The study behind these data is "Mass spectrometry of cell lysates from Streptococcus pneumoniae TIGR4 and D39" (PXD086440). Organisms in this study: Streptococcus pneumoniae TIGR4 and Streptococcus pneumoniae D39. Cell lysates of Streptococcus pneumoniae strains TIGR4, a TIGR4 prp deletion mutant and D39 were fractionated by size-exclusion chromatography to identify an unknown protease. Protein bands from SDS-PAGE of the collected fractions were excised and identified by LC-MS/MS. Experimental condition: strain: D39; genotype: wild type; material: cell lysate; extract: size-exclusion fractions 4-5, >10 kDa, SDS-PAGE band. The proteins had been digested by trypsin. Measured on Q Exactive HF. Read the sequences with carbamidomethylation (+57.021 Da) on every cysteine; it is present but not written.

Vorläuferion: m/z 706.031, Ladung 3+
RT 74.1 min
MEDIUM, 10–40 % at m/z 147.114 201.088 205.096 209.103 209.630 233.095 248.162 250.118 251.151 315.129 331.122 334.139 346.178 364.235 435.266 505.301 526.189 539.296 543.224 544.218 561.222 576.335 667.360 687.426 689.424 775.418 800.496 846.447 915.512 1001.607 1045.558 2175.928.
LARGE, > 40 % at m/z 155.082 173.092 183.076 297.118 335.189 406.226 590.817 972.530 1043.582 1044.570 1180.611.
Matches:
* EANYTMLLHAGPEIAVASTK (toss-up, 50%)
* EANYTMILHAGPEIAVASTK (toss-up, 50%)
The I/L forms fit the peaks equally well.
Precursor neutral mass: 2115.071 Da
What each peak is for the leading candidate:
972.530  y10
1043.582  y11
297.118  b3-H2O
183.076  b2-H2O
155.082  internal-GP
173.092  a2
590.817  y12++
1180.611  y12
335.189  y3
406.226  y4
233.095  internal-TM
209.103  internal-HA
251.151  internal-LH
576.335  y6
248.162  y2
915.512  y9
346.178  internal-TML
505.301  y5
315.129  b3
147.114  y1
364.235  internal-LLH
561.222  b5-H2O
689.424  y7
201.088  b2